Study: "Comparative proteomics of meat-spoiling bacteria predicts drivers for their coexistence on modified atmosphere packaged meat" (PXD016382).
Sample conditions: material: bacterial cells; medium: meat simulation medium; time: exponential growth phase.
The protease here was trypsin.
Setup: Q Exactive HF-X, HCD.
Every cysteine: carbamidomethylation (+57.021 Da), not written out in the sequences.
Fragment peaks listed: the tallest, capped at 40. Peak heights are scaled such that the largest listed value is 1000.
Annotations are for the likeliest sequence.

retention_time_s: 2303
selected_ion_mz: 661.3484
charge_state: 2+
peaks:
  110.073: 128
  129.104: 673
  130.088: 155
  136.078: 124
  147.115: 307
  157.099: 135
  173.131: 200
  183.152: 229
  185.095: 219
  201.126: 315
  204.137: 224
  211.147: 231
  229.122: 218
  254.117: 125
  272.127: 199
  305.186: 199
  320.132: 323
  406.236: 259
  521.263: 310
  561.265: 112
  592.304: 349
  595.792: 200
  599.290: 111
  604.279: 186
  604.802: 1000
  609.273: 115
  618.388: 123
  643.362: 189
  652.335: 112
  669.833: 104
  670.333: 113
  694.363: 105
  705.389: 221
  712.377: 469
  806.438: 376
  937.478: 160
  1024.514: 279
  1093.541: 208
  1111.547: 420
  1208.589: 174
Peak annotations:
y1-H2O	129.10
y1-NH3	130.09
y1	147.12
int(PS-CO)	157.10
a2	183.15
int(PS)	185.10
b2	211.15
int(PSS-H2O)	254.12
int(PSS)	272.13
int(SMT)	320.13
y4	406.24
y5	521.26
y6	592.30
b6-H2O	599.29
y12²⁺	604.80
precursor-H2O²⁺	652.34
y7	705.39
b7-H2O	712.38
y8	806.44
y9	937.48
y10	1024.51
y11-H2O	1093.54
y11	1111.55
Best candidate: IPSSMTIAN[+0.9840]GTTK
Match probability: 0.99
Runners-up: none found
Modified residues: deamidation on N9 | Formula: C55H96N14O21S | Calculated monoisotopic mass: 1320.6595 Da | Intensity explained: 71% | Bond coverage: 10 of 12 | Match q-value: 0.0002 | Protein match: asparagine synthase (glutamine-hydrolyzing) (asnB, A0A1D2LRT6) | Taxon: Brochothrix thermosphacta | Measured neutral mass: 1320.682 Da | Residues whose order the peaks leave open: G10-T12